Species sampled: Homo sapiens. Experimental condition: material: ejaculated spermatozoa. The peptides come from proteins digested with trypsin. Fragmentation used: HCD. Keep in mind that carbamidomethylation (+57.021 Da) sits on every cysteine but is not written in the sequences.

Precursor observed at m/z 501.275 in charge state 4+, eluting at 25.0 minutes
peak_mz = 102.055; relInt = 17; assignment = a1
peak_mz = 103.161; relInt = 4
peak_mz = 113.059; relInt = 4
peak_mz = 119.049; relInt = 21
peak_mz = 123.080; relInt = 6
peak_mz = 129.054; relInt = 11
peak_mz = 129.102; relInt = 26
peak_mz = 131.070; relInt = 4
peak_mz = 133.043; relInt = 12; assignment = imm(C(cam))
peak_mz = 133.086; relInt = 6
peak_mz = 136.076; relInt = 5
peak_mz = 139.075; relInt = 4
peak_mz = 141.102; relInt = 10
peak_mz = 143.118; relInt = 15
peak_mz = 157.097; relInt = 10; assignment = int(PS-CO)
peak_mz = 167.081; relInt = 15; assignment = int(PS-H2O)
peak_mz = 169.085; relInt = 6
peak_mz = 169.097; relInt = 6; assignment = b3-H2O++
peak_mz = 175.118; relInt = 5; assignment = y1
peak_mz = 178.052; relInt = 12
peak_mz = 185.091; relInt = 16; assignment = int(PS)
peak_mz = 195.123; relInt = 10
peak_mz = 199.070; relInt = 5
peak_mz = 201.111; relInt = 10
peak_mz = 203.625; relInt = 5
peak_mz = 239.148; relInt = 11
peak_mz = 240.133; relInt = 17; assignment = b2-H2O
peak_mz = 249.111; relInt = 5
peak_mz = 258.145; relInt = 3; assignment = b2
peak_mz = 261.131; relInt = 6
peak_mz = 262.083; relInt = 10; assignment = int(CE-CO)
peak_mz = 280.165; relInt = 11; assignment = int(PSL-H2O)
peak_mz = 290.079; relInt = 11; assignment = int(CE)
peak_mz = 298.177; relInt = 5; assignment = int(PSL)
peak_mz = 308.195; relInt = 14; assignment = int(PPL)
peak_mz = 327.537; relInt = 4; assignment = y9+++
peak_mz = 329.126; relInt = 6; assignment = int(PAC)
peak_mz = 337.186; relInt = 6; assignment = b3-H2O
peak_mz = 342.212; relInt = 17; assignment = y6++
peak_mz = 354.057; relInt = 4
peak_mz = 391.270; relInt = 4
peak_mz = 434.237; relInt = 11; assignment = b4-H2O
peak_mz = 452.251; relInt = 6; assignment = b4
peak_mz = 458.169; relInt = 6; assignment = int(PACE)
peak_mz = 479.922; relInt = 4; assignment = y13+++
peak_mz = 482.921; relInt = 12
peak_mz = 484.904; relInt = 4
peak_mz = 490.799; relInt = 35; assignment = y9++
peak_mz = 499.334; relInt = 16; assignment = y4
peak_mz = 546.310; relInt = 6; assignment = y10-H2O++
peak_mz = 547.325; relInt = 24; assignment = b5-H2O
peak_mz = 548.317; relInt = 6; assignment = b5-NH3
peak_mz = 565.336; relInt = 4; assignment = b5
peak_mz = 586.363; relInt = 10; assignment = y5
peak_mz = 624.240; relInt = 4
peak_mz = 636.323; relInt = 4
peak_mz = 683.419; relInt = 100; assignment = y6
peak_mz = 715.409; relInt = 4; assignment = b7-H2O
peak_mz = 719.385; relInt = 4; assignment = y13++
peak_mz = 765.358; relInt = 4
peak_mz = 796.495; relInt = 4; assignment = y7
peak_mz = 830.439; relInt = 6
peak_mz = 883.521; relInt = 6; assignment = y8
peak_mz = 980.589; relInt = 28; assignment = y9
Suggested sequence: EKPPLPACEPSLPSPKVR (secure)
Modifications: only the fixed ones
Formula: C89H148N24O26S
Bonds covered: 10 of 17
From protein: Cylicin-1 (CYLC1, P35663)
Position in protein: 605-622
Species: Homo sapiens